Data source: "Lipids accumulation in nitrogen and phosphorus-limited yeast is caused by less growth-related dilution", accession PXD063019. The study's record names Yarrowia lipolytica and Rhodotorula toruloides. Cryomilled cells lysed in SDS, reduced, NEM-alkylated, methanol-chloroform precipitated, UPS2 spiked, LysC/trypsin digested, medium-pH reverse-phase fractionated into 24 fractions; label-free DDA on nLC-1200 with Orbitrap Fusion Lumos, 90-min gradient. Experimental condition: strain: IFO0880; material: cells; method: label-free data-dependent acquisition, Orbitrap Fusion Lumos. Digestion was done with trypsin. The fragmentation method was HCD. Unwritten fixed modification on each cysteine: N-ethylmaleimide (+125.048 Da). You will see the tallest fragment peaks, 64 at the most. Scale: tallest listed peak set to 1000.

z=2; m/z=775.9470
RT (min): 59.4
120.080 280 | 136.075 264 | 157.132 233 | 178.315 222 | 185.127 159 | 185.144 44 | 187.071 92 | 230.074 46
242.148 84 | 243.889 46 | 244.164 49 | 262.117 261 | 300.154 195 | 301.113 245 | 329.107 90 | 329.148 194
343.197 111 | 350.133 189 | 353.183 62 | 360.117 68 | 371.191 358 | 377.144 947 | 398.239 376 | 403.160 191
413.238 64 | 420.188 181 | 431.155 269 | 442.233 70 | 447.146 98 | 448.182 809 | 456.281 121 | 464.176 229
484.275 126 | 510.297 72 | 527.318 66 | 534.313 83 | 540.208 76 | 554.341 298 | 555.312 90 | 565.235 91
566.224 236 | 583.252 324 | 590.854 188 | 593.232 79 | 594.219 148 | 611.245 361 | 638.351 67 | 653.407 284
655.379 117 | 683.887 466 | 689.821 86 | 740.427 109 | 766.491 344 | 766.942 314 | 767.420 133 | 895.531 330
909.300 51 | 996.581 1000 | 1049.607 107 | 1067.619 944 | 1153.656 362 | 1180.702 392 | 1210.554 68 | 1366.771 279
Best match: ALGELATEIVRPGPK
Match probability: 99%
Modifications: none
Formula: C69H119N19O21
Monoisotopic mass: 1549.8828 Da
Precursor error: -2.2 ppm
Observed mass: 1549.879 Da
Residues whose order the peaks leave open: P12-G13, P14-K15
Matched peaks: 157.132 is a(2), 185.127 is b(2), 187.071 is internal GE, 242.148 is b(3), 244.164 is y(2), 300.154 is internal LGE, 343.197 is a(4), 353.183 is b(4)-H2O, 371.191 is b(4), 398.239 is y(4), 413.238 is internal LGEL, 456.281 is a(5), 484.275 is b(5), 527.318 is a(6), 534.313 is y(10)++, 554.341 is y(5), 555.312 is b(6), 590.854 is y(11)++, 638.351 is b(7)-H2O, 653.407 is y(6), 655.379 is y(12)++, 683.887 is y(13)++, 740.427 is y(14)++, 766.491 is y(7), 766.942 is precursor-H2O++, 895.531 is y(8), 996.581 is y(9), 1049.607 is y(10)-H2O, 1067.619 is y(10), 1153.656 is b(11), 1180.702 is y(11), 1366.771 is y(13)